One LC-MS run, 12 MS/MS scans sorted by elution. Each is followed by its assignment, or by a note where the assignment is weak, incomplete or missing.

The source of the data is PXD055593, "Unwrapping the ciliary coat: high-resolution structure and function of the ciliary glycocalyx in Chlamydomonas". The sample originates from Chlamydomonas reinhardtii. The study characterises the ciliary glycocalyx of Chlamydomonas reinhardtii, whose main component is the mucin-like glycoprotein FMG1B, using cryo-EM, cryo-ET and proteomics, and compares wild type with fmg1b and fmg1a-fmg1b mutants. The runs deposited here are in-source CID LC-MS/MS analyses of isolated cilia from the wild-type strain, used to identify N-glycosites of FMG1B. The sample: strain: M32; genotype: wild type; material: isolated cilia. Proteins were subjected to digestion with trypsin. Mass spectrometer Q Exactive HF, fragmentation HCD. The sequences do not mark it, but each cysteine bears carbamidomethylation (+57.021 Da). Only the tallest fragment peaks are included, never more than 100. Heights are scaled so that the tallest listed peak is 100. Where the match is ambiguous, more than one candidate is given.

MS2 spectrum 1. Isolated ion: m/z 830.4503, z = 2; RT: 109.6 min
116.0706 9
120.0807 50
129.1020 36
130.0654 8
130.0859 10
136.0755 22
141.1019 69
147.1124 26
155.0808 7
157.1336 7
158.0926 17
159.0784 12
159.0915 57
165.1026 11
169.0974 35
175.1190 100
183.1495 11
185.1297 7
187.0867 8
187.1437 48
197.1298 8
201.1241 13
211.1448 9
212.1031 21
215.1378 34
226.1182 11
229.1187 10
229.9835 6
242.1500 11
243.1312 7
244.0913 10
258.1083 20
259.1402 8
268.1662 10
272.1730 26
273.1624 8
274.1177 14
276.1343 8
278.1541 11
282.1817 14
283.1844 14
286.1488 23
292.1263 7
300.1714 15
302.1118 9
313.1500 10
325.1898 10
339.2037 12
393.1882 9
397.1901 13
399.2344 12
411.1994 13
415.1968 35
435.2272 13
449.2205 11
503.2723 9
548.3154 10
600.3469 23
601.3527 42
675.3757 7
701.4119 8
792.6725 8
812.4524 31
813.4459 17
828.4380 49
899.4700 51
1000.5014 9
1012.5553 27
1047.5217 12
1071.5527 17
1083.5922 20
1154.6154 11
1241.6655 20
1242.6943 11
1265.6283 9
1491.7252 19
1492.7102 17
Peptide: TLGFSAAIAPNAGAAATR, probability 90%
Explained intensity: 32% | Protein: TmcB/TmcC TPR repeats domain-containing protein (CHLRE_01g004124v5, A0A2K3E4X8)
Marked peaks:
* 175.1190 = y1
* 899.4700 = y10
* 120.0807 = imm(F)
* 828.4380 = y9
* 187.1437 = a2
* 215.1378 = b2
* 1012.5553 = y11
* 1083.5922 = y12
* 1241.6655 = y14
* 158.0926 = y1-NH3
* 282.1817 = internal IAP
* 411.1994 = internal PNAGA
* 1154.6154 = y13
* 197.1298 = b2-H2O
* 259.1402 = y2-NH3

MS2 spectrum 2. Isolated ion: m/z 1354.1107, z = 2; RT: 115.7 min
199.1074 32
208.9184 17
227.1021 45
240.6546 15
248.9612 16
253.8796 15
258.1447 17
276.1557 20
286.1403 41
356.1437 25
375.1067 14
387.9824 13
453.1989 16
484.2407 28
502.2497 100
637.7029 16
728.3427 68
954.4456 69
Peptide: DLGLGAADDDEEPVAAVDPEPEPEEK, probability 60%
Marked peaks:
* 502.2497 = y4
* 954.4456 = y8
* 728.3427 = y6
* 227.1021 = internal EP
* 286.1403 = b3
* 199.1074 = internal EP-CO
* 484.2407 = y4-H2O
* 356.1437 = internal EEP
* 276.1557 = y2
* 258.1447 = a3
* 453.1989 = internal PEPE

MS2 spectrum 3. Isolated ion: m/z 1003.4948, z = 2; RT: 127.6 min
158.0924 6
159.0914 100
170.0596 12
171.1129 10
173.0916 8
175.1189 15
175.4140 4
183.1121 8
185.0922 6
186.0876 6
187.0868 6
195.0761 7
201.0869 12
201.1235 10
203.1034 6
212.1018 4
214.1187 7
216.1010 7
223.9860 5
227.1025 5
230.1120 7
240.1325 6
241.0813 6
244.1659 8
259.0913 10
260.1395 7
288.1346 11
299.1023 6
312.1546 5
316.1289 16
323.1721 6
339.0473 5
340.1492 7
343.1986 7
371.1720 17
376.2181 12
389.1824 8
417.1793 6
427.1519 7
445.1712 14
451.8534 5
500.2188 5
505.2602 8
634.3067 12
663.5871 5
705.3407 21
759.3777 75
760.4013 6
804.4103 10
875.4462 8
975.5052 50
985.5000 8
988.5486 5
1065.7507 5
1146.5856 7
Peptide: TTWEEVNASLAVAEETQK, probability 99%
Explained intensity: 38% | Protein: Dynein-1-beta heavy chain, flagellar inner arm I1 complex (DHC10, Q9MBF8)
Marked peaks:
* 159.0914 = imm(W)
* 705.3407 = y6
* 371.1720 = b3-H2O
* 445.1712 = internal WEE
* 634.3067 = y5
* 376.2181 = y3
* 804.4103 = y7
* 875.4462 = y8
* 389.1824 = b3
* 505.2602 = y4
* 343.1986 = internal ASLA
* 1146.5856 = y11
* 417.1793 = internal TWE
* 185.0922 = b2-H2O
* 203.1034 = b2
* 500.2188 = b4-H2O

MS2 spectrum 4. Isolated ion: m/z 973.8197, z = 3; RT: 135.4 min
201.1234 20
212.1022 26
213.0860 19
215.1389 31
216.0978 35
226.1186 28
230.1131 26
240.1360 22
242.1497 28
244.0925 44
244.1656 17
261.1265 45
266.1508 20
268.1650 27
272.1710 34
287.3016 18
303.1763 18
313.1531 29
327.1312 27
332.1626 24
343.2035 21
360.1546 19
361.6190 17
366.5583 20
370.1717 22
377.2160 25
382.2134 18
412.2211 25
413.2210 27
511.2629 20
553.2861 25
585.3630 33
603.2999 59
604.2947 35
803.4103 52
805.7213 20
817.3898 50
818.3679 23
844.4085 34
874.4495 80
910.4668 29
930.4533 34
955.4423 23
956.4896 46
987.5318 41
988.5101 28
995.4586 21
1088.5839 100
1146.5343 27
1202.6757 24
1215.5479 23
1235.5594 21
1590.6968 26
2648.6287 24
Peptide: LM(ox)AYHGQLTDSIEDQLTLASIHYQR, probability 90%
Explained intensity: 34%
Marked peaks:
* 1088.5839 = y9
* 874.4495 = y7
* 603.2999 = y4
* 803.4103 = y6
* 261.1265 = b2
* 987.5318 = y8
* 930.4533 = b8
* 1146.5343 = b10
* 268.1650 = b3-CH4SO
* 1590.6968 = b14
* 332.1626 = b3
* 1215.5479 = b11-H2O
* 303.1763 = y2

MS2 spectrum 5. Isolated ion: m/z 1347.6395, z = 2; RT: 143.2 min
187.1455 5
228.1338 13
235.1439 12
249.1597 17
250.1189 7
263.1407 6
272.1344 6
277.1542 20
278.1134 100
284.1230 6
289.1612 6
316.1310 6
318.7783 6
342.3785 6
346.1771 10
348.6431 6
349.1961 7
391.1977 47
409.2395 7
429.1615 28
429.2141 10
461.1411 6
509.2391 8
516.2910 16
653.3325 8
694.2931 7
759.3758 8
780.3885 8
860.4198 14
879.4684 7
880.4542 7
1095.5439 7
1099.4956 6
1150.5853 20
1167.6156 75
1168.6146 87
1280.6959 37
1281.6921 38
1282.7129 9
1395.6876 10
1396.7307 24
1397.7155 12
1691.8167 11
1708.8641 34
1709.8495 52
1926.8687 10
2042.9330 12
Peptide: YNLYVDSMPTDDIPPLTNEQVNR, probability 90%
Explained intensity: 71% | Protein: Uncharacterized protein (CHLRE_09g392282v5, A0A2K3DE97)
Marked peaks:
* 278.1134 = b2
* 1168.6146 = y10 isotope
* 1167.6156 = y10
* 391.1977 = b3
* 1281.6921 = y11 isotope
* 1280.6959 = y11
* 1708.8641 = y15
* 429.1615 = internal PTDD
* 1150.5853 = y10-NH3
* 277.1542 = internal LY
* 249.1597 = internal LY-CO
* 516.2910 = y4
* 860.4198 = y7
* 228.1338 = internal NL
* 235.1439 = internal YV-CO
* 1691.8167 = y15-NH3
* 759.3758 = y6
* 653.3325 = b5
* 250.1189 = a2
* 263.1407 = internal YV
* 316.1310 = internal SMP
* 272.1344 = y2-NH3
* 289.1612 = y2

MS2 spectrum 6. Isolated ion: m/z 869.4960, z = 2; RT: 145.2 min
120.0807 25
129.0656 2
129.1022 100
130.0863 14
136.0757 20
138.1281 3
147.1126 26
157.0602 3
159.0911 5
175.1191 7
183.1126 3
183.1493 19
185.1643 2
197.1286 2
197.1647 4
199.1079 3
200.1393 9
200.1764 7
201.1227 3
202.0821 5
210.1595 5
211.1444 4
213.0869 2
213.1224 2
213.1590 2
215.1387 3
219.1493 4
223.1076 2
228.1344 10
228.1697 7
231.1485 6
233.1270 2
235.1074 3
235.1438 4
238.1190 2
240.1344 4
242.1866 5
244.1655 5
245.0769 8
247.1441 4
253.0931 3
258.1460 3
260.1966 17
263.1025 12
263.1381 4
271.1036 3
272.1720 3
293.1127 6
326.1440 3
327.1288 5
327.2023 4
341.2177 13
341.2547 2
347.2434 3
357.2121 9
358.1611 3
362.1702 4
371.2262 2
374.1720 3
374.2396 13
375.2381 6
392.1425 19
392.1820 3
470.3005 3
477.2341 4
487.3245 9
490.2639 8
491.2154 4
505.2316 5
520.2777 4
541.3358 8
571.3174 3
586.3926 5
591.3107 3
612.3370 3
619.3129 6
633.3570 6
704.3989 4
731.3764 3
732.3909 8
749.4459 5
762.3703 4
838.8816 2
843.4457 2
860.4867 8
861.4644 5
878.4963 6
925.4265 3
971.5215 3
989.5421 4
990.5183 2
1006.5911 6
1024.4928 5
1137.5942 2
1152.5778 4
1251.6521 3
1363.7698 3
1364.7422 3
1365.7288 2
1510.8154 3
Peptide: KVFDEIKEYVLNLK, probability 99%
Explained intensity: 65% | Protein: Fungal lipase-type domain-containing protein (CHLRE_09g390615v5, A0A2K3DE56)
Marked peaks:
* 129.1022 = y1-H2O
* 147.1126 = y1
* 120.0807 = imm(F)
* 136.0757 = imm(Y)
* 392.1425 = internal FDE
* 260.1966 = y2
* 130.0863 = y1-NH3
* 374.2396 = y3
* 341.2177 = internal LNL
* 357.2121 = y3-NH3
* 487.3245 = y4
* 732.3909 = b6
* 490.2639 = b4
* 860.4867 = b7
* 228.1697 = b2
* 200.1764 = a2
* 375.2381 = b3
* 1006.5911 = y8
* 619.3129 = b5
* 878.4963 = y7
* 861.4644 = y7-NH3
* 210.1595 = b2-H2O
* 505.2316 = internal FDEI
* 749.4459 = y6
* 242.1866 = y2-H2O
* 586.3926 = y5
* 362.1702 = internal VFD
* 520.2777 = internal KEYV
* 211.1444 = b2-NH3
* 989.5421 = b8
* 1152.5778 = b9
* 704.3989 = a6
* 327.2023 = internal VLN
* 491.2154 = internal VFDE
* 470.3005 = y4-NH3
* 1251.6521 = b10
* 1364.7422 = b11
* 591.3107 = a5
* 971.5215 = b8-H2O
* 347.2434 = a3
* 1510.8154 = y12
* 358.1611 = internal DEI
* 374.1720 = internal EYV-H2O
* 392.1820 = internal EYV
* 731.3764 = b12-NH3 2+
* 371.2262 = internal EIK

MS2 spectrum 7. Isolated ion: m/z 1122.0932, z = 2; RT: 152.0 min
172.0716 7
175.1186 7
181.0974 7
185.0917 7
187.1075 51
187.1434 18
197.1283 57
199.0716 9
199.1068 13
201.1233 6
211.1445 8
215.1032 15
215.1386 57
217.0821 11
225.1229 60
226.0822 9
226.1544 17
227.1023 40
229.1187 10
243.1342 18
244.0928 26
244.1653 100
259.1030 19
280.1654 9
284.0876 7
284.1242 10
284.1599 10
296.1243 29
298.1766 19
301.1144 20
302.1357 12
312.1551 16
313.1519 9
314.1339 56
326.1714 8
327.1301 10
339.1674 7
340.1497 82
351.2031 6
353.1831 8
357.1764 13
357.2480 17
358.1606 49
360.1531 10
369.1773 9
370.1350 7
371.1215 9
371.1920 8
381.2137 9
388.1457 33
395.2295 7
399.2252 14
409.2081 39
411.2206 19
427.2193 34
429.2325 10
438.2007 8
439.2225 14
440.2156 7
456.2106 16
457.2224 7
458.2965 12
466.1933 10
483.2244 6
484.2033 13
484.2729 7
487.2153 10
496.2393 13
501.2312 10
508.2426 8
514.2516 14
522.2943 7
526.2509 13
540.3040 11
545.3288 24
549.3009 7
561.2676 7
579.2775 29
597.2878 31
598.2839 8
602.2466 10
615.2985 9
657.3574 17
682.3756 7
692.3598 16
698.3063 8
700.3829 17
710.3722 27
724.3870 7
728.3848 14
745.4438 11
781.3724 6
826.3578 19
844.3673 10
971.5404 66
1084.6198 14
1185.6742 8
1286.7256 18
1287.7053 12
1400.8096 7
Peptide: ELDVSGNEITTLPESLSTLPK, probability 99%
Explained intensity: 50%
Marked peaks:
* 244.1653 = y2
* 340.1497 = b3-H2O
* 971.5404 = y9
* 225.1229 = b2-H2O
* 215.1386 = a2
* 314.1339 = internal PES
* 358.1606 = b3
* 427.2193 = internal LPES
* 388.1457 = internal SGNE
* 296.1243 = internal PES-H2O
* 545.3288 = y5
* 301.1144 = internal GNE
* 259.1030 = internal SGN
* 826.3578 = b8-H2O
* 1286.7256 = y12
* 243.1342 = b2
* 226.1544 = y2-H2O
* 357.2480 = y3
* 1084.6198 = y10
* 514.2516 = internal PESLS
* 399.2252 = internal STLP
* 439.2225 = b4-H2O
* 357.1764 = internal NEI
* 526.2509 = b5-H2O
* 302.1357 = internal DVS
* 458.2965 = y4
* 745.4438 = y7
* 284.1242 = internal DVS-H2O
* 844.3673 = b8
* 615.2985 = internal PESLST
* 1185.6742 = y11
* 339.1674 = internal NEI-H2O

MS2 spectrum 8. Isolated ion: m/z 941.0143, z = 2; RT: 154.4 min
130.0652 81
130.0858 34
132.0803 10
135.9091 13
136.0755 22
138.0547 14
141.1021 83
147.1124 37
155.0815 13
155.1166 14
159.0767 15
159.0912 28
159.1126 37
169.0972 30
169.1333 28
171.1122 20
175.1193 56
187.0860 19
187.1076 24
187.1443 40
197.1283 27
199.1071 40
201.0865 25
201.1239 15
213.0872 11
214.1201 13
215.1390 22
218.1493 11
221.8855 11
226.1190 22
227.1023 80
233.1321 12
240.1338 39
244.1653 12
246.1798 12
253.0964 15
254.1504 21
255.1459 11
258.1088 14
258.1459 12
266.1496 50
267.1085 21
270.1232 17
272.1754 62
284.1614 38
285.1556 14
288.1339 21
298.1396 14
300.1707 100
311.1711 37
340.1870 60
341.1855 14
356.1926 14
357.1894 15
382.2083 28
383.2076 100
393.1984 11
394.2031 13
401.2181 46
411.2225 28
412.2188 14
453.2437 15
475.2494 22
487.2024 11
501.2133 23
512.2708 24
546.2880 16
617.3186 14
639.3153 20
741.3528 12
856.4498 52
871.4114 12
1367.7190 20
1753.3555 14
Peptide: IWTIPELATPAAAAAADAK, probability 99%
Explained intensity: 41% | Protein: Nephrocystin 3-like N-terminal domain-containing protein (CHLRE_01g039500v5, A0A2K3E799)
Marked peaks:
* 300.1707 = b2
* 383.2076 = b3-H2O
* 272.1754 = a2
* 340.1870 = internal IPE
* 856.4498 = y10
* 401.2181 = b3
* 240.1338 = internal PAA
* 147.1124 = y1
* 311.1711 = internal PAAA
* 130.0858 = y1-NH3
* 159.0912 = imm(W)
* 411.2225 = internal PELA
* 382.2083 = internal PAAAA
* 512.2708 = internal PELAT
* 475.2494 = y5
* 1367.7190 = y15
* 546.2880 = y6
* 201.1239 = y2-NH3
* 453.2437 = internal PAAAAA
* 617.3186 = y7
* 258.1088 = internal AAD
* 285.1556 = internal AAAA
* 214.1201 = internal AAA
* 218.1493 = y2

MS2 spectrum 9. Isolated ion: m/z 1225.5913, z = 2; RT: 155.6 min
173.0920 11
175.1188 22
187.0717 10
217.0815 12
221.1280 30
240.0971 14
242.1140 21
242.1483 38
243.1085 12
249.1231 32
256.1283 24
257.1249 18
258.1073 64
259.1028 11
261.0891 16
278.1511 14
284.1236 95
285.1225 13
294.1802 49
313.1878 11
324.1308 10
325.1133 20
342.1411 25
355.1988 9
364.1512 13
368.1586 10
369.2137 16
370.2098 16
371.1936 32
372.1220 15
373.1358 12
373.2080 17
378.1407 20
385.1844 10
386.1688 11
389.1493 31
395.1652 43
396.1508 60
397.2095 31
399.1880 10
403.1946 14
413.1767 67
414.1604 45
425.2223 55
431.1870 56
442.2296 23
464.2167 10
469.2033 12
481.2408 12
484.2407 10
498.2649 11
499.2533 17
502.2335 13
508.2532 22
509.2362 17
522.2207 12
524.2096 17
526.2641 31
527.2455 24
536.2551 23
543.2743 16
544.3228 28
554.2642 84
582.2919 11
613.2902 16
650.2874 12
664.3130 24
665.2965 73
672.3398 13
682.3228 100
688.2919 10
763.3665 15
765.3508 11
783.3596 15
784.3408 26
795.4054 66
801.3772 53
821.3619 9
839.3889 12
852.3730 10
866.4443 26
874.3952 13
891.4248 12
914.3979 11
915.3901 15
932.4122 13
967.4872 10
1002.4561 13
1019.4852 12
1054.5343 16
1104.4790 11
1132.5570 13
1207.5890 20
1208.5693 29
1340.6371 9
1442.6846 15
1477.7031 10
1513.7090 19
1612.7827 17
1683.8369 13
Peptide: LTPGELSEEQAYIQQLQDEMK, probability 90%
Explained intensity: 9%
Marked peaks:
* 294.1802 = b3-H2O
* 369.2137 = b4
* 763.3665 = y6
* 278.1511 = y2
* 1002.4561 = y8-NH3
* 874.3952 = y7-NH3
* 1132.5570 = y9
* 650.2874 = y5
* 522.2207 = y4
* 1019.4852 = y8
* 891.4248 = y7
* 498.2649 = b5
* 1477.7031 = y12-NH3

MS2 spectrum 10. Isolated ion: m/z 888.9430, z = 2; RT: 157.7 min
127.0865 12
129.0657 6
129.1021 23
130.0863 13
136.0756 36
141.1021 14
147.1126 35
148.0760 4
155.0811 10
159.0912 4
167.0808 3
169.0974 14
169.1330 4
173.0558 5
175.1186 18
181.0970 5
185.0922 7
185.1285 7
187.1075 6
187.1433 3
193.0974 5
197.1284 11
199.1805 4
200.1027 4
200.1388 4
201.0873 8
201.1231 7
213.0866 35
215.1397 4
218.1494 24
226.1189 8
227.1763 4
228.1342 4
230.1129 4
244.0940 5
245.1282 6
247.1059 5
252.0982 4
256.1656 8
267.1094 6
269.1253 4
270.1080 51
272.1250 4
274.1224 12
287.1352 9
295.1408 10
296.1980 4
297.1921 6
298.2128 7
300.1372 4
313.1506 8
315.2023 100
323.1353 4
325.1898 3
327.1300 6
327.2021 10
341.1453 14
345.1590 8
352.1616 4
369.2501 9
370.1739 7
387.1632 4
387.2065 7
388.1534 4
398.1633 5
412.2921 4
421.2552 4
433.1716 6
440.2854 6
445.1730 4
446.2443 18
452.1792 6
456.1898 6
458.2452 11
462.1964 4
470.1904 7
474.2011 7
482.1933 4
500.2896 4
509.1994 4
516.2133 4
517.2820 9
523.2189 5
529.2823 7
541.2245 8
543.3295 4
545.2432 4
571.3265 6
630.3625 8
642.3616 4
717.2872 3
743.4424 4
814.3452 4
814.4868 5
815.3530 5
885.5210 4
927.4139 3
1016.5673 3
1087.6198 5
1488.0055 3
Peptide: YGPDGAEAMAAILAMPAK, probability 99%
Explained intensity: 52% | Protein: Uncharacterized protein (CHLRE_16g650450v5, A0A2K3CSS5)
Marked peaks:
* 315.2023 = y3
* 270.1080 = internal GPD
* 136.0756 = imm(Y)
* 147.1126 = y1
* 218.1494 = y2
* 129.1021 = y1-H2O
* 446.2443 = y4
* 341.1453 = internal PDGA
* 130.0863 = y1-NH3
* 274.1224 = internal AMA
* 369.2501 = internal AAIL
* 517.2820 = y5
* 345.1590 = internal AMAA
* 630.3625 = y6
* 541.2245 = internal PDGAEA
* 256.1656 = internal AAI
* 387.2065 = internal MAAI
* 298.2128 = internal AIL
* 201.1231 = y2-NH3
* 470.1904 = internal PDGAE
* 433.1716 = b4
* 327.1300 = internal GPDG
* 297.1921 = y3-H2O
* 244.0940 = internal DGA
* 193.0974 = a2
* 814.4868 = y8
* 300.1372 = b3-H2O
* 885.5210 = y9
* 743.4424 = y7
* 272.1250 = internal AEA
* 200.1388 = y2-H2O
* 1016.5673 = y10

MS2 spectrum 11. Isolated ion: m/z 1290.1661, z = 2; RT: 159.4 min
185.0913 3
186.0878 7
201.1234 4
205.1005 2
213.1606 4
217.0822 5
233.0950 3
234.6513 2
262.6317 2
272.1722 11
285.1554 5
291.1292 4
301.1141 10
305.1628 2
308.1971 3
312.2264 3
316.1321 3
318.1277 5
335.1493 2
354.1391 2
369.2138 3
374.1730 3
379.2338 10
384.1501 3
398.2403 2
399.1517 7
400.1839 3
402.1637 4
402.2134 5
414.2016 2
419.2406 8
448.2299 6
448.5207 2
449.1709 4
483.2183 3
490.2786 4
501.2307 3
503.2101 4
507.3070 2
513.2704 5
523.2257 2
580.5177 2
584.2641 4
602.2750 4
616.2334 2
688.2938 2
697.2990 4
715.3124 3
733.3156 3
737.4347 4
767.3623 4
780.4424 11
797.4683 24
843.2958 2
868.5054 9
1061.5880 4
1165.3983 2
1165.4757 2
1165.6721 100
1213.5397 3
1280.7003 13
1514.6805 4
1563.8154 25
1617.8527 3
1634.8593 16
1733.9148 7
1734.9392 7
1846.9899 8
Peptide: MTTDGQVLVAPADDPSLAPPLAPFR, probability 99%
Explained intensity: 75% | Protein: PF6 protein (CHLRE_10g434400v5, Q9ATK5)
Marked peaks:
* 1165.6721 = y11
* 1563.8154 = y15
* 797.4683 = y7
* 1634.8593 = y16
* 1280.7003 = y12
* 780.4424 = y7-NH3
* 301.1141 = internal DGQ
* 379.2338 = internal LAPP
* 868.5054 = y8
* 419.2406 = y3
* 1846.9899 = y18
* 399.1517 = internal PADD
* 186.0878 = internal GQ
* 1733.9148 = y17
* 217.0822 = internal TD
* 285.1554 = internal GQV
* 402.2134 = y3-NH3
* 318.1277 = internal TTD
* 213.1606 = internal VL
* 201.1234 = internal SL
* 449.1709 = b4
* 490.2786 = y4
* 402.1637 = internal TDGQ
* 312.2264 = internal VLV
* 316.1321 = b3-H2O
* 233.0950 = b2
* 308.1971 = internal PPL
* 715.3124 = b7-H2O
* 733.3156 = b7
* 400.1839 = internal DGQV
* 369.2138 = internal PSLA
* 185.0913 = internal PS
* 398.2403 = internal GQVL
* 205.1005 = a2
* 616.2334 = b6-H2O
* 305.1628 = y2-NH3

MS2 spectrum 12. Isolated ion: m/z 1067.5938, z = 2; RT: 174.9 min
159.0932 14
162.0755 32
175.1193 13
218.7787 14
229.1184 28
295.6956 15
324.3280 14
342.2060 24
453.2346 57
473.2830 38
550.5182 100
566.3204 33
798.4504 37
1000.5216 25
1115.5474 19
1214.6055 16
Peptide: (pyro)-QLLDIIQLVDAMPLDNLAR, probability 90%
Explained intensity: 56% | Protein: MIR domain-containing protein (CHLRE_16g665450v5, A0A2K3CTW4)
Marked peaks:
* 453.2346 = b4
* 473.2830 = y4
* 798.4504 = y7
* 566.3204 = b5
* 229.1184 = internal LD
* 1000.5216 = y9
* 1115.5474 = y10
* 1214.6055 = y11
* 175.1193 = y1